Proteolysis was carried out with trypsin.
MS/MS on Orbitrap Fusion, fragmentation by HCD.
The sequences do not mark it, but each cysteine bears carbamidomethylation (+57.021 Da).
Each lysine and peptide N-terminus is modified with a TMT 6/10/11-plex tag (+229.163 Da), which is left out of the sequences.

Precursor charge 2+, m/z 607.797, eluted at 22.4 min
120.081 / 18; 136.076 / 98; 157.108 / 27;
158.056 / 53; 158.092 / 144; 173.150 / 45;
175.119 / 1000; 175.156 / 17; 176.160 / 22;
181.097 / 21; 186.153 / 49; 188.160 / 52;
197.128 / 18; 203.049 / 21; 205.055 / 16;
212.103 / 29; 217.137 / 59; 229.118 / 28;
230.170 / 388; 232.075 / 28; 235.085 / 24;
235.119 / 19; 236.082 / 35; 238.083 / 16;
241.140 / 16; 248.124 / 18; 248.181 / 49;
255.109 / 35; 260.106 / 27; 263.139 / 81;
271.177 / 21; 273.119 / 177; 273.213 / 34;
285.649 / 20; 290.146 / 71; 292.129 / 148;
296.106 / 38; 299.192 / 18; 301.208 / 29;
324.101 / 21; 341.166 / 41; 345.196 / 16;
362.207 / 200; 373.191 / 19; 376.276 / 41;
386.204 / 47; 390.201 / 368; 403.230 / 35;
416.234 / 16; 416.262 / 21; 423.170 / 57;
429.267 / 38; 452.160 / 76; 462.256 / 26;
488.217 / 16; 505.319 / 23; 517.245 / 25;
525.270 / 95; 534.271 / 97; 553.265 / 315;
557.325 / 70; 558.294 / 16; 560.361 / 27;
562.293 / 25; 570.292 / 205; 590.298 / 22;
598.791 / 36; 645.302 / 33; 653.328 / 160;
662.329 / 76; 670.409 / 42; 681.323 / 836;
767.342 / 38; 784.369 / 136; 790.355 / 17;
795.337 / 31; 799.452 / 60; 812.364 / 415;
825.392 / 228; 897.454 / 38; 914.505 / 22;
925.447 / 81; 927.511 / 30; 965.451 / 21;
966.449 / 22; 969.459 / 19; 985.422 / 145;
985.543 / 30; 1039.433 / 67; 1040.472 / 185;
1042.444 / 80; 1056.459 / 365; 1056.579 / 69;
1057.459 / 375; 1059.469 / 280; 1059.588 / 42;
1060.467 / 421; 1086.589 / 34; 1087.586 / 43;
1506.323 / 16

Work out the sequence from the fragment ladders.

For precursor m/z 607.797 and charge 2+: neutral mass 1213.579 Da.

y ladder, starting at 19.018 for water plus a proton, read from the C-terminus:
y1 175.119: +156.101 = R
y2 290.146: +115.027 = D
y3 403.230: +113.084 = L/I
y4 534.271: +131.041 = M
y5 662.329: +128.058 = Q
y6 825.392: +163.063 = Y
Spacing between the final y ion and MH+: 389.19 = C(+57.02) with the terminal +229.16

The b series is read from the N-terminus and starts from a proton (1.007):
b1 390.201: +389.194 = C(+57.02) with the terminal +229.16
b2 553.265: +163.064 = Y
b3 681.323: +128.058 = Q
b4 812.364: +131.041 = M
b5 925.447: +113.083 = L/I
b6 1040.472: +115.025 = D
From the last b ion to the whole peptide (MH+, less water): 156.10 = R

It matches CYQMIDR, which is 1213.579 Da by calculation. The ladders do not distinguish L from I.

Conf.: near certain
Peak annotations: {"imm Y": 136.076, "y1-H2O": 157.108, "y1-NH3": 158.092, "y1": 175.119, "int. ID": 229.118, "whole tag": 230.170, "int. QM": 260.106, "y2-NH3": 273.119, "y2": 290.146, "int. YQ": 292.129, "a1": 362.207, "int. QMI": 373.191, "y3-NH3": 386.204, "b1": 390.201, "y3": 403.230, "int. YQM": 423.170, "int. QMID": 488.217, "y4-NH3": 517.245, "a2": 525.270, "y4": 534.271, "b2": 553.265, "precursor-H2O^2+": 598.791, "y5-NH3": 645.302, "a3": 653.328, "y5": 662.329, "b3": 681.323, "a4": 784.369, "b4-NH3": 795.337, "b4": 812.364, "y6": 825.392, "a5": 897.454, "b5": 925.447, "b6": 1040.472}